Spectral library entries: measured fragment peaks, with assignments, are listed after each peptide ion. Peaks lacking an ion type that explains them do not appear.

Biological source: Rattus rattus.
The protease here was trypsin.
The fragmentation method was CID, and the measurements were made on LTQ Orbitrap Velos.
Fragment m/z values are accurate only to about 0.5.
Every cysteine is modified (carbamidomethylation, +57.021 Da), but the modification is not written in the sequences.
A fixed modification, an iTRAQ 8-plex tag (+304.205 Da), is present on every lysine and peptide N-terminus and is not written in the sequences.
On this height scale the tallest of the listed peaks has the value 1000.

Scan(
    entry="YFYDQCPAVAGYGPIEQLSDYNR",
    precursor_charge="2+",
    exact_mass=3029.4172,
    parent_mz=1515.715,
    mz=[1850.97, 1849.89, 1832.99, 1831.98, 1797.87, 1796.97, 1740.89, 1739.88, 1711.83, 1682.90, 1681.81, 1583.76, 1582.74, 1577.81, 1576.73, 1565.78, 1564.76, 1520.76, 1519.76, 1455.77, 1454.73, 1449.76, 1448.73, 1420.71, 1350.66, 1349.66, 1292.62, 1291.69, 1235.72, 1234.71, 1182.61, 1181.64, 1164.64, 1153.59, 1024.57, 1022.62, 1021.64, 895.53, 894.59, 893.57, 878.57, 778.54, 767.46, 750.53, 654.41, 615.47, 587.36, 567.30, 468.40, 452.26],
    int=[667, 695, 94, 54, 53, 75, 161, 208, 71, 160, 222, 682, 1000, 52, 110, 84, 69, 71, 95, 85, 130, 227, 443, 102, 151, 233, 229, 501, 97, 201, 133, 348, 52, 99, 90, 71, 243, 154, 237, 772, 88, 116, 48, 88, 55, 180, 71, 50, 158, 149],
    annotation=["y17 13C", "y17", "y17-NH3", "y17-H2O", "b13 13C", "b13", "b12 13C", "b12", "a12", "y15 13C", "y15", "y14 13C", "y14", "b11 13C", "b11", "y14-NH3", "y14-H2O", "b10 13C", "b10", "y12 13C", "y12", "b9 13C", "b9", "a9", "b8 13C", "b8", "y11 13C", "y11", "y10 13C", "y10", "b6 13C", "b6", "b6-NH3", "a6", "y8", "b5 13C", "b5", "y7", "b4 13C", "b4", "y7-NH3", "b3", "y6", "a3", "y5", "b2", "a2", "y4", "b1", "y3"]
)
Est. probability: 99%

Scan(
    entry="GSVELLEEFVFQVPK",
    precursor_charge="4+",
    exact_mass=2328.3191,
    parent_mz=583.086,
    mz=[904.71, 903.58, 891.82, 791.63, 790.55, 778.24, 714.14, 704.65, 678.42, 677.44, 655.02, 647.46, 548.38, 516.89, 452.43, 451.41, 395.92, 274.83],
    int=[25, 61, 291, 45, 140, 143, 153, 274, 30, 119, 117, 50, 1000, 101, 167, 104, 105, 279],
    annotation=["b6 13C", "b6", "y12²⁺ or b13²⁺", "b5 13C", "b5", "b11²⁺", "y9²⁺", "b10²⁺", "b4 13C", "b4", "b9²⁺", "y3", "y2 or b3", "b7²⁺", "b6²⁺", "y1", "b5²⁺", "y2²⁺ or b3²⁺"]
)
Est. probability: 99%

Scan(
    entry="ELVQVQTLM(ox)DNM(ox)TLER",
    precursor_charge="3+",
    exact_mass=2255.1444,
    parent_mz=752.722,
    mz=[1215.72, 1155.65, 1154.58, 1102.64, 1084.78, 1042.61, 1041.55, 1002.62, 1001.73, 895.52, 894.50, 874.68, 873.69, 870.41, 780.51, 779.54, 775.54, 774.53, 682.30, 672.97, 647.46, 646.43, 628.51, 599.63, 577.99, 548.40, 547.31, 521.27, 518.29, 434.35, 304.23],
    int=[107, 133, 158, 114, 102, 415, 1000, 208, 465, 259, 523, 211, 512, 790, 139, 333, 378, 842, 129, 166, 219, 481, 249, 348, 122, 110, 363, 174, 520, 242, 306],
    annotation=["b8", "y9 13C", "y9", "b7", "b7-H2O", "y8 13C", "y8", "b6 13C", "b6", "y7 13C", "y7", "b5 13C", "b5", "b12²⁺", "y6 13C", "y6", "b4 13C", "b4", "b9²⁺", "b9-H2O²⁺", "b3 13C", "b3", "y10²⁺ or b3-H2O", "b8-H2O²⁺", "y9²⁺", "b2 13C", "b2", "y8²⁺", "y4", "b1", "y2"]
)
Est. probability: 99%

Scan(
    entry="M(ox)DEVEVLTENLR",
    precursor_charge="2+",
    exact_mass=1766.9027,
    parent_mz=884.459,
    mz=[1464.67, 1463.70, 1317.68, 1316.68, 1202.66, 1201.65, 1183.66, 1137.75, 1136.65, 1073.65, 1072.66, 1023.51, 974.61, 973.61, 924.50, 845.66, 844.63, 795.42, 746.53, 745.56, 696.42, 633.41, 632.40, 567.33, 452.32, 402.31],
    int=[237, 353, 318, 520, 593, 1000, 209, 116, 169, 298, 595, 231, 234, 485, 287, 164, 602, 159, 121, 439, 195, 144, 561, 361, 157, 200],
    annotation=["b10-NH3 13C", "b10-NH3", "y11 13C", "y11", "y10 13C", "y10", "y10-H2O", "b7 13C", "b7", "y9 13C", "y9", "b6", "y8 13C", "y8", "b5", "y7 13C", "y7", "b4", "y6 13C", "y6", "b3", "y5 13C", "y5", "b2", "b1", "y3"]
)
Est. probability: 98%